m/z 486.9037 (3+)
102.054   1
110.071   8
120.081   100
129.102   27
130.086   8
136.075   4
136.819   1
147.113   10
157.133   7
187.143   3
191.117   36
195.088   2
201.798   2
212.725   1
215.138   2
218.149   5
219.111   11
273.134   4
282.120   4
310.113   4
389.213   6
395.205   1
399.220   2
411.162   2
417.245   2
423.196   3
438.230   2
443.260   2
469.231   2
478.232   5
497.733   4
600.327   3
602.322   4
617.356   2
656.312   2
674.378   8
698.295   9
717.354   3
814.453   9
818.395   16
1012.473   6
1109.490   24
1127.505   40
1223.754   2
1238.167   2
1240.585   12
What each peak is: 147.113 y1+ +K, 218.149 y2+ +A, 389.213 y4+ +GN, 602.322 y6+ +NV, 717.354 y7+ +D, 818.395 y8+ +T, 478.232 y9++ +H, 1012.473 y10+ +G, 1240.585 y12+ +IN[Deamidated], 656.312 y13++ +A, 219.111 b2+ +FA, 1127.505 b11+, 129.102 y1-H2O+, 130.086 y1-NH3+, 469.231 y9-H2O++, 497.733 y10-H2O++, 1109.490 b11-H2O+, 191.117 a2+, 195.088 internal GH, 310.113 internal N[Deamidated]GH, 411.162 internal N[Deamidated]GHT, 423.196 internal IN[Deamidated]GH, 110.071 imm(H), 120.081 imm(F)
Proposed peptide: FAIN[Deamidated]GHTDNVGNAK (confident)
Modified residues: deamidation on N4 | Calculated monoisotopic mass: 1457.6899 Da | Explained intensity: 82% | Backbone bonds with an ion: 11 of 13 | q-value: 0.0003 | Observed mass: 1457.689 Da

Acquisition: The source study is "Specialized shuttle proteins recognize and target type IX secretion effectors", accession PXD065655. Species of origin: Flavobacterium johnsoniae. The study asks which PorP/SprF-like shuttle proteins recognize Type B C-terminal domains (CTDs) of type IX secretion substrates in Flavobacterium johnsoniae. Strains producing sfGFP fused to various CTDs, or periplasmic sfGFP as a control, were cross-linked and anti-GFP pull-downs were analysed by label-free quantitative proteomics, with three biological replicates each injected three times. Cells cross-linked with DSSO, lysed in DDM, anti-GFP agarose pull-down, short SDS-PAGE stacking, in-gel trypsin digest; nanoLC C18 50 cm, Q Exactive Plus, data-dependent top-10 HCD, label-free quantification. Conditions of this sample: strain: CJ1827 (streptomycin-resistant derivative of ATCC 17061); material: cell lysate; medium: Casitone Yeast Extract (CYE); extract: anti-GFP co-immunoprecipitation after DSSO cross-linking. Peptides were produced with trypsin as the protease. MS/MS acquired on Q Exactive Plus. Charge deconvolution was applied to those fragments whose charge was readable.